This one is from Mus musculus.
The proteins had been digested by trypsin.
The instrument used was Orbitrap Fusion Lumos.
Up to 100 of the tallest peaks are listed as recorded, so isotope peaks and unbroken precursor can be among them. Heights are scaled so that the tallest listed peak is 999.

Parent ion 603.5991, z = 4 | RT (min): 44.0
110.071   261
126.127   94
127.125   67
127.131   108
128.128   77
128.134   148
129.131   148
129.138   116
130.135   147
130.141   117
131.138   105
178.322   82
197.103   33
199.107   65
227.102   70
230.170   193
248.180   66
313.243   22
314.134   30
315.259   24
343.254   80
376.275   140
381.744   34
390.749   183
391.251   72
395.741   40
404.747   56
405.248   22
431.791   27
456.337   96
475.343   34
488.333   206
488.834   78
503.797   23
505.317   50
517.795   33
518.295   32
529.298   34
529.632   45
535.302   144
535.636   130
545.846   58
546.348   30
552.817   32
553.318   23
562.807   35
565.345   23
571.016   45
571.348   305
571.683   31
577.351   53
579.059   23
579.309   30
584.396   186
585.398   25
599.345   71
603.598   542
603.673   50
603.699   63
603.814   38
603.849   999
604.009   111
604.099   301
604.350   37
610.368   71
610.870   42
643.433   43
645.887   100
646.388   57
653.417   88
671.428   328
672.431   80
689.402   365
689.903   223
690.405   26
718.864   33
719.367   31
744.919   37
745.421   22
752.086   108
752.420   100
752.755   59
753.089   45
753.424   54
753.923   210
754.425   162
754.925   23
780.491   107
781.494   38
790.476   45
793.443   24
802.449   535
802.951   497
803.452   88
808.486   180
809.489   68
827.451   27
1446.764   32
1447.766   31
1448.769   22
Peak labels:
110.071 → immonium H
126.127 → tag reporter
127.125 → tag reporter
127.131 → tag reporter
128.128 → tag reporter
128.134 → tag reporter
129.131 → tag reporter
129.138 → tag reporter
130.135 → tag reporter
130.141 → tag reporter
131.138 → tag reporter
199.107 → PE-CO internal
227.102 → PE internal
230.170 → whole tag
314.134 → PES internal
315.259 → a1
343.254 → b1
376.275 → y1
395.741 → b5-H2O²⁺
404.747 → b5²⁺
405.248 → b5²⁺ isotope
431.791 → y3²⁺
456.337 → b2
488.333 → y4²⁺
488.834 → y4²⁺ isotope
505.317 → y2
517.795 → b7²⁺
518.295 → b7²⁺ isotope
535.302 → y10³⁺
535.636 → y10³⁺ isotope
545.846 → y5²⁺
546.348 → y5²⁺ isotope
584.396 → b3
585.398 → b3 isotope
599.345 → p-NH3⁴⁺
603.598 → p⁴⁺
610.368 → y6²⁺
610.870 → y6²⁺ isotope
643.433 → a4
645.887 → y7²⁺
646.388 → y7²⁺ isotope
653.417 → b4-H2O
671.428 → b4
672.431 → b4 isotope
689.402 → y8²⁺
689.903 → y8²⁺ isotope
690.405 → y8²⁺ 2nd isotope
718.864 → b11²⁺
719.367 → b11²⁺ isotope
744.919 → y9-H2O²⁺
745.421 → y9-H2O²⁺ isotope
753.923 → y9²⁺
754.425 → y9²⁺ isotope
754.925 → y9²⁺ 2nd isotope
780.491 → a5
781.494 → a5 isotope
790.476 → b5-H2O
793.443 → y10-H2O²⁺
802.449 → y10²⁺
802.951 → y10²⁺ isotope
803.452 → y10²⁺ 2nd isotope
808.486 → b5
809.489 → b5 isotope
Call: (tmt)-LIQSHPESAEDLK(tmt)EK(tmt)
Estimated confidence: secure
Modified residues: a TMT 6/10/11-plex tag on the N-terminus, a TMT 6/10/11-plex tag on K13 and a TMT 6/10/11-plex tag on K15
Mass error: -0.1 ppm
Backbone bonds with an ion: 14 of 14
Protein: Spectrin alpha chain, non-erythrocytic 1 (Sptan1, P16546)
Location: 1299-1313
Protein's organism: Mus musculus
Observed mass: 2410.367 Da
Order not fixed by the main ion series: none